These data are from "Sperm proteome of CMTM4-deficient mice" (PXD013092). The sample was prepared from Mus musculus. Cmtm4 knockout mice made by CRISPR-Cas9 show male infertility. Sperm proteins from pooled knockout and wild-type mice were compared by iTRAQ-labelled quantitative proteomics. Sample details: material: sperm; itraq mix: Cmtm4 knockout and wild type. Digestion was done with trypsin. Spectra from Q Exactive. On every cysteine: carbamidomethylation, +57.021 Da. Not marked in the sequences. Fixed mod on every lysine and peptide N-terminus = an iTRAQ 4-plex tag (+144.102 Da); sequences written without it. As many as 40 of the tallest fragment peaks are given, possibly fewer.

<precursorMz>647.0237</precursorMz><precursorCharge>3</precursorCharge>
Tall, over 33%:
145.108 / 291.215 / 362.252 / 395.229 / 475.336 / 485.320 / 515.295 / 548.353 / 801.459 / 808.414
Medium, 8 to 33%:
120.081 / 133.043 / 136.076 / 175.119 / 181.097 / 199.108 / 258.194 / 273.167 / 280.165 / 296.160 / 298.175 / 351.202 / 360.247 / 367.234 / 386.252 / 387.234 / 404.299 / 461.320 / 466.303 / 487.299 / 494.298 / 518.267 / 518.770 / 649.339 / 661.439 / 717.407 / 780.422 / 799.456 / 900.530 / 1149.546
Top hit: QIVYCIGGENLSVAK
Confidence: confident
Close rivals: none in contention
Modifications: only the fixed ones
Monoisotopic mass: 1938.0488 Da
Cleavages seen: 9 of 14
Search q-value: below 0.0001
Precursor neutral mass: 1938.049 Da
Fragment ions:
- C(cam) immonium, 133.043
- Y immonium, 136.076
- intact tag, 145.108
- b1, 273.167
- y1, 291.215
- y2, 362.252
- b2, 386.252
- y3, 461.320
- b3, 485.320
- y4, 548.353
- y5, 661.439
- a5, 780.422
- b5, 808.414